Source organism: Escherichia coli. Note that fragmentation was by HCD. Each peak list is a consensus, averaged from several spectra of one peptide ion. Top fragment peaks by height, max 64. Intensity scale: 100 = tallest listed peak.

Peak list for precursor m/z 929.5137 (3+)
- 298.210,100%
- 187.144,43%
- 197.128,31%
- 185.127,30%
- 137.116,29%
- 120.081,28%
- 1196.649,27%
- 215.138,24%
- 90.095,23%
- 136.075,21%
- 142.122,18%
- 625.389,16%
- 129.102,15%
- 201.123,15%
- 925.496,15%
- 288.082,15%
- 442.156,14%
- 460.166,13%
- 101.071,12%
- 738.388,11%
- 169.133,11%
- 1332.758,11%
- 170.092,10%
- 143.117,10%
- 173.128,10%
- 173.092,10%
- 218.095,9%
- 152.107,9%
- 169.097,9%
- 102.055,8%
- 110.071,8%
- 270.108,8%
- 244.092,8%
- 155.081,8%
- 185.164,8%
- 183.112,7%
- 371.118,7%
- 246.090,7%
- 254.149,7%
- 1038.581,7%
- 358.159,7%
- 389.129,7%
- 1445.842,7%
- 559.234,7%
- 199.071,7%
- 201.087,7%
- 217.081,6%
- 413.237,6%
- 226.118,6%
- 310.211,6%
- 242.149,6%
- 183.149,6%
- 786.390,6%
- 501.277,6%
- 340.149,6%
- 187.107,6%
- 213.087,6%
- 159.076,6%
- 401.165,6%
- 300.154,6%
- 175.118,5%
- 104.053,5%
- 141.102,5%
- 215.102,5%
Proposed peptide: LTLNGDTAVELDVLK(+8)GTLGQDVIDIR(+10) (confidence 0.90)
Modified residues: a heavy SILAC label on K15 and a heavy SILAC label on R26 | Cleavages seen: 10 of 25 | Source protein: Citrate synthase (gltA, P0ABH7) | Residues: 8-33 | Species: Escherichia coli
Annotation: immonium Q 101.071, immonium E 102.055, int TA-H2O 155.081, int GT 159.076, int TA 173.092, y1 185.127, int DV-CO 187.107, a2 187.144, b2-H2O 197.128, int DT-H2O 199.071, int DV 215.102, b2 215.138, int DT 217.081, int QD 244.092, y2 298.210, int AVE 300.154, b3-H2O 310.211, int ELD-H2O 340.149, int ELD 358.159, y3 413.237, y5 625.389, y8 925.496, y9 1038.581, y11 1196.649, y12 1332.758, y13 1445.842